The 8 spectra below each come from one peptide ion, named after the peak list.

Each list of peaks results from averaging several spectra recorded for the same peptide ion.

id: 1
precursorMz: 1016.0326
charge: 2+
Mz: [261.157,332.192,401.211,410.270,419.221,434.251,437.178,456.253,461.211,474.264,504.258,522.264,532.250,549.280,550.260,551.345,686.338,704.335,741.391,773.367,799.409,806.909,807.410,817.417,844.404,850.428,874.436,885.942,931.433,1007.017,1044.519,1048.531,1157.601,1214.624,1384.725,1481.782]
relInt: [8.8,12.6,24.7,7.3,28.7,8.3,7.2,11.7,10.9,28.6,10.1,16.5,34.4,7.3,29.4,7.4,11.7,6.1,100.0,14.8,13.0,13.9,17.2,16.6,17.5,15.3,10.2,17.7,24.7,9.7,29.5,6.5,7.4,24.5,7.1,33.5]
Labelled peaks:
y4	434.251
y5	549.280
y6	686.338
y7	773.367
y8	844.404
y9	931.433
y10	1044.519
y11	1157.601
y12	1214.624
y14	1384.725
y15	1481.782
y15 2+	741.391
y16 2+	806.909
y17 2+	850.428
y18 2+	885.942
b2	261.157
b3	332.192
b4	419.221
b5	550.260
b7	704.335
b8	817.417
b9	874.436
b4-H2O	401.211
b5-H2O	532.250
a5	522.264
precursor-H2O 2+	1007.017
internal-PGLGIL	551.345
y16 2+ 13C	807.410
Sequence: FLASMPGLGILSASHDSTVK
Confidence: confident
Chemical formula: C90H147N23O28S | Calculated mass: 2030.0507 Da | Bonds covered: 15 of 19

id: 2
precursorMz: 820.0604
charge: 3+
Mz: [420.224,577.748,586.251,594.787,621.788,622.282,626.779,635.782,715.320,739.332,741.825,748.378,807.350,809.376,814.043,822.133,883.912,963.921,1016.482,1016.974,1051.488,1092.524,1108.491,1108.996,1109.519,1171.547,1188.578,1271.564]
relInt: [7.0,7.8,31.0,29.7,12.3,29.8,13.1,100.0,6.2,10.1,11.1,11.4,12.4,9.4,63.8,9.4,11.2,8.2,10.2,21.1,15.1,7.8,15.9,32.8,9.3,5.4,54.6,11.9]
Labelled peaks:
y3	420.224
y6	748.378
y10	1188.578
y10 2+	594.787
y19 2+	1051.488
y20 2+	1108.491
y20 3+	739.332
b6	622.282
b11 2+	586.251
b12 2+	635.782
b14 2+	741.825
y10-NH3	1171.547
b11-NH3 2+	577.748
b12-H2O 2+	626.779
precursor-H2O 3+	814.043
y20 2+ 13C	1108.996
Sequence: ELNAGHAPHDEVPDEVNTILC[Carbamidomethyl]K
Confidence: probable
Chemical formula: C104H164N30O37S | Calculated mass: 2457.1594 Da | Bonds covered: 8 of 21

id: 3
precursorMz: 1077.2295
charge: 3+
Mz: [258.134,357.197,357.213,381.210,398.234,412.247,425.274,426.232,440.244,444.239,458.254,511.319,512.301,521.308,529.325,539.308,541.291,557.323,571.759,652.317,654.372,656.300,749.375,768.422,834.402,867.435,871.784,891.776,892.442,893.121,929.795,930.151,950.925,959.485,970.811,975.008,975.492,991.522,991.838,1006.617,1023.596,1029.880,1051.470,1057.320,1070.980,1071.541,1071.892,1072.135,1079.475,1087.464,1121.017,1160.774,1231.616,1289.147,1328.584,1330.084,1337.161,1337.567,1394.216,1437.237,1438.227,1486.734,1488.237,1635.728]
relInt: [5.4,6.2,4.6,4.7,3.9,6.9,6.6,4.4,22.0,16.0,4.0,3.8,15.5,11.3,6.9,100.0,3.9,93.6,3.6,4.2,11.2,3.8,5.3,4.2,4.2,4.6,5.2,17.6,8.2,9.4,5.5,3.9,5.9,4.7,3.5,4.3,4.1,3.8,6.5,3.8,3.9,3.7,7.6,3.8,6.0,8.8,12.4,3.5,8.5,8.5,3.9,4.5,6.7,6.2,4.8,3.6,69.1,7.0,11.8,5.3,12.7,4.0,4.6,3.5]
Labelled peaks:
y3	381.210
y8	867.435
y19 2+	975.008
y24 2+	1231.616
y27 2+	1337.161
y29 2+	1437.237
y30 2+	1486.734
b3	258.134
b4	357.213
b5	444.239
b6	557.323
b7	654.372
b9	768.422
b5-H2O	426.232
b6-H2O	539.308
a6	529.325
precursor-NH3 3+	1071.541
precursor-NH3 3+ 13C	1071.892
Sequence: GSIVSLPGGGDVLEGSEFVHAAALVSQSALFSK
Confidence: probable
Chemical formula: C144H229N37O47 | Calculated mass: 3228.6667 Da | Bonds covered: 9 of 32

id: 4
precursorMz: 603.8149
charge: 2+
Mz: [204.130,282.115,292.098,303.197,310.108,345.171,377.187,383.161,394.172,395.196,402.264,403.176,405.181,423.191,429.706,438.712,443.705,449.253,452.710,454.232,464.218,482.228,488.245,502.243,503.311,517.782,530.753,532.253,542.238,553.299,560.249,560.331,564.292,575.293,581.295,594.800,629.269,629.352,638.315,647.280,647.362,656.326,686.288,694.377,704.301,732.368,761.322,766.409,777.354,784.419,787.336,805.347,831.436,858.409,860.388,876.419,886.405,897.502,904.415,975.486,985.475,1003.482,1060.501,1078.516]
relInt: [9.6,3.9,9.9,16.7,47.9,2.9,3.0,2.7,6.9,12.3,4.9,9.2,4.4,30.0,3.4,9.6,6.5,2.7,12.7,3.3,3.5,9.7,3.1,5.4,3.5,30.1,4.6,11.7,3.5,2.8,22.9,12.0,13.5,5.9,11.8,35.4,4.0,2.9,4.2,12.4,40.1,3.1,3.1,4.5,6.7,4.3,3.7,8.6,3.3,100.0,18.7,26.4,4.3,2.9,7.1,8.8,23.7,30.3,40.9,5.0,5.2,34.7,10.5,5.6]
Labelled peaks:
y2	204.130
y3	303.197
y4	402.264
y5	503.311
y6	560.331
y7	647.362
y8	784.419
y9	897.502
y9 2+	449.253
y10 2+	517.782
y11 2+	575.293
b3	310.108
b4	423.191
b5	560.249
b6	647.280
b7	704.301
b8	805.347
b8 2+	403.176
b9	904.415
b9 2+	452.710
b10	1003.482
b10 2+	502.243
b11	1060.501
b11 2+	530.753
y7-H2O	629.352
y8-H2O	766.409
b3-H2O	292.098
b4-H2O	405.181
b5-H2O	542.238
b6-H2O	629.269
b7-H2O	686.288
b8-H2O	787.336
b8-H2O 2+	394.172
b9-H2O	886.405
b9-H2O 2+	443.705
b10-H2O	985.475
a3	282.115
a4	395.196
a5	532.253
a8	777.354
a9	876.419
a10	975.486
precursor-H2O 2+	594.800
internal-SGTV	345.171
internal-HSGT	383.161
Sequence: GDHIHSGTVVGK
Confidence: confident
Chemical formula: C51H83N17O17 | Calculated mass: 1205.6153 Da | Bonds covered: 11 of 11

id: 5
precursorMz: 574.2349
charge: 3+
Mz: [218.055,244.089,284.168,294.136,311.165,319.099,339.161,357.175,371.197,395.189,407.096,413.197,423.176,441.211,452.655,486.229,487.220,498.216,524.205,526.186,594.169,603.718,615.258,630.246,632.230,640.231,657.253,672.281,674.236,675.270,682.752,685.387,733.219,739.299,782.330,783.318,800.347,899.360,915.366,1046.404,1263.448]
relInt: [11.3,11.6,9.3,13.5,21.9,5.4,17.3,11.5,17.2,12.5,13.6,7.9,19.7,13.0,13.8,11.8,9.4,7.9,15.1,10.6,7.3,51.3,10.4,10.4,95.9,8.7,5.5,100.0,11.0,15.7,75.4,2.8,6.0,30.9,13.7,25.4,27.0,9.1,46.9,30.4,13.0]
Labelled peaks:
y2	284.168
y3	371.197
y4	486.229
y5	615.258
y6	672.281
y7	800.347
y8	915.366
y9	1046.404
y10 2+	603.718
y11	1263.448
y11 2+	632.230
y12 2+	682.752
y13 2+	739.299
b2	244.089
b3	357.175
b6	675.270
y7-H2O	782.330
y7-NH3	783.318
y12-NH3 2+	674.236
b3-H2O	339.161
b5-NH3	498.216
b6-H2O	657.253
internal-GC[Carbamidomethyl]	218.055
internal-TGC[Carbamidomethyl]	319.099
internal-C[Carbamidomethyl]MD	407.096
Sequence: ENLTGC[Carbamidomethyl]MDQGEDSHK
Confidence: confident
Chemical formula: C66H105N21O29S2 | Calculated mass: 1719.6828 Da | Bonds covered: 12 of 14

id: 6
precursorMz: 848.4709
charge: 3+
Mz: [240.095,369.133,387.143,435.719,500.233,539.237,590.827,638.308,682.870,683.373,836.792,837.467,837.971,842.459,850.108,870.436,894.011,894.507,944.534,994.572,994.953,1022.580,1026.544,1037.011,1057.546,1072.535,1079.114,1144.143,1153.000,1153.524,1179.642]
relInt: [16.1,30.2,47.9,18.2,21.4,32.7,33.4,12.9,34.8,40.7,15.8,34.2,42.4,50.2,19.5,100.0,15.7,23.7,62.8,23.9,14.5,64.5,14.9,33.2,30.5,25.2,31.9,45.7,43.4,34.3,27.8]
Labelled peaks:
y7 2+	435.719
y10	1179.642
y15 2+	894.011
y16 2+	944.534
y18 2+	1022.580
y19 2+	1079.114
b3	387.143
b4	500.233
b8	870.436
b9	1026.544
b12 2+	682.870
b15 2+	837.467
b2-H2O	240.095
b3-H2O	369.133
b5-H2O	539.237
b6-H2O	638.308
precursor-H2O 3+	842.459
b12 2+ 13C	683.373
b15 2+ 13C	837.971
y15 2+ 13C	894.507
Sequence: EQELGVTLRPLQPLVPVHQFDK
Confidence: probable
Chemical formula: C116H187N31O33 | Calculated mass: 2542.3908 Da | Bonds covered: 8 of 21

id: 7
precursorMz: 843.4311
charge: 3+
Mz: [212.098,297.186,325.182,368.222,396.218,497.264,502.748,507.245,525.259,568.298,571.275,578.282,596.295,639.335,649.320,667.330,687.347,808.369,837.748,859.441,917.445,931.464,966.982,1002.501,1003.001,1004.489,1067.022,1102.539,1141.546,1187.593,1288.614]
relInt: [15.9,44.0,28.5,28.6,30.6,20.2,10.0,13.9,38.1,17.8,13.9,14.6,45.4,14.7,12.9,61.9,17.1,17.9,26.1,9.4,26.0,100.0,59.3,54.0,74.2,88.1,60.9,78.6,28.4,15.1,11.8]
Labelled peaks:
y7	808.369
y9	1004.489
y9 2+	502.748
y10	1141.546
y10 2+	571.275
y11	1288.614
y16 2+	931.464
y17 2+	966.982
y18 2+	1002.501
y19 2+	1067.022
y20 2+	1102.539
y22 2+	1187.593
b3	212.098
b4	325.182
b5	396.218
b6	525.259
b7	596.295
b8	667.330
b6-H2O	507.245
b7-H2O	578.282
b8-H2O	649.320
a4	297.186
a5	368.222
a6	497.264
a7	568.298
a8	639.335
precursor-NH3 3+	837.748
y18 2+ 13C	1003.001
Sequence: GPGLAEAAPYTVLFHPVSGMC[Carbamidomethyl]VVR
Confidence: probable
Chemical formula: C114H178N30O31S2 | Calculated mass: 2527.2716 Da | Bonds covered: 11 of 23

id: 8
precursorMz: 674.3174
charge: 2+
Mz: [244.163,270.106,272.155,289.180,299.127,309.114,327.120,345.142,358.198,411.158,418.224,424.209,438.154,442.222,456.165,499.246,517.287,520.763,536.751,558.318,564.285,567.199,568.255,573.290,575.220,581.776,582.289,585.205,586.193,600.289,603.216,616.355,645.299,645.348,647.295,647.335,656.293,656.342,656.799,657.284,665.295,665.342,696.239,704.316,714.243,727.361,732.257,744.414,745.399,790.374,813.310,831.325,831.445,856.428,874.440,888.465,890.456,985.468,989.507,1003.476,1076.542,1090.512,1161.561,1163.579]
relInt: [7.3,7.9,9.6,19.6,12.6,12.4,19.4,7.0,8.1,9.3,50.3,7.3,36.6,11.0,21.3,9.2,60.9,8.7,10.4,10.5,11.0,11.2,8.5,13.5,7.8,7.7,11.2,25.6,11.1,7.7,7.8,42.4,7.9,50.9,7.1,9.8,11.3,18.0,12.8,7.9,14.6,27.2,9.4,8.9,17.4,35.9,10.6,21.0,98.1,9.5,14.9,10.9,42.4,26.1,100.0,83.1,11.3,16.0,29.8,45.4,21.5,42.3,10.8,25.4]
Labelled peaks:
y3	289.180
y4	418.224
y5	517.287
y6	616.355
y7	745.399
y8	874.440
y9	1003.476
y10	1090.512
b6	603.216
b7	732.257
b8	831.325
y3-NH3	272.155
y8-H2O	856.428
y9-H2O	985.468
y10-H2O 2+	536.751
b5-H2O	456.165
b6-H2O	585.205
b7-H2O	714.243
b8-H2O	813.310
a6	575.220
Sequence: EGASEEEVVEAAK
Confidence: confident
Chemical formula: C55H90N14O25 | Calculated mass: 1346.6202 Da | Bonds covered: 8 of 12

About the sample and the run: The specimen is from Zea mays. MS/MS fragmentation: CID.